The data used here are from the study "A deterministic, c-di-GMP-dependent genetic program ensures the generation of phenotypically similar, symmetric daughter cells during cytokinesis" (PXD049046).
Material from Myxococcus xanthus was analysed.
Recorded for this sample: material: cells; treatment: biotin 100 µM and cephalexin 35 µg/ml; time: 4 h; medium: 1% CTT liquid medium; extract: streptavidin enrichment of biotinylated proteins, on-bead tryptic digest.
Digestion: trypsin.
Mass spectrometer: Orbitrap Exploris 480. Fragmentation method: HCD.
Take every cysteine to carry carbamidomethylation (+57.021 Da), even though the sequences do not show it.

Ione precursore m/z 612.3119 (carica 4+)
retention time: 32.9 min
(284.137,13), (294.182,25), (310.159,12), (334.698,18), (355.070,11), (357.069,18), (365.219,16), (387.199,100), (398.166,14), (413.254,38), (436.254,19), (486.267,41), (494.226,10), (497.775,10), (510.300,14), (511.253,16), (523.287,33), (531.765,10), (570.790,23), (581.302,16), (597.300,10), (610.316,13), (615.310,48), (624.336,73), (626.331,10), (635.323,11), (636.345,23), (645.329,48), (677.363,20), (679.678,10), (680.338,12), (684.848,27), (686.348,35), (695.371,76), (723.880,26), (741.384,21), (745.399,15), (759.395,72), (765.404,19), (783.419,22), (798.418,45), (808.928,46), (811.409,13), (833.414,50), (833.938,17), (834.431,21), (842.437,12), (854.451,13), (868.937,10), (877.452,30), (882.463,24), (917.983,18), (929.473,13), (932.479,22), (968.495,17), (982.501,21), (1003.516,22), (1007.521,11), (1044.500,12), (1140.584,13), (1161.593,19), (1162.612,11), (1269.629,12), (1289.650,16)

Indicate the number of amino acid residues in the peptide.
The peptide is 23 residues long.

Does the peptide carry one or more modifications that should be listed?
No, none to report.

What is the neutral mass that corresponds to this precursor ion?
2445.218 Da, the result of (m/z minus 1.00728) times 4.

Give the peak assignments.
ion	m/z
y2	294.182
y3	365.219
y4	436.254
y5	523.287
y6	624.336
y7	695.371
y8	842.437
y9	929.473
y10	1044.500
y18^2	968.495
b4	398.166
b5	511.253
b6	610.316
b10^2	531.765
b11	1161.593
b11^2	581.302
b12	1289.650
b12^2	645.329
b14^2	759.395
y7-18	677.363
y11-17^2	570.790
b5-17	494.226

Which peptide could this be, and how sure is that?
NPADLVIDHSVQIDSFATSAAFK [0.99]
Looks chimeric with: KVGGAPWSANLVEHAVFAEVPDR, 4+, precursor 613.07. Ions: y3 387.199, b5 413.254, y4 486.267, y5 615.310, y6 686.348, b8 783.419, y7 833.414, b9 854.451, y8 932.479, y9 1003.516, y10 1140.584, y11 1269.629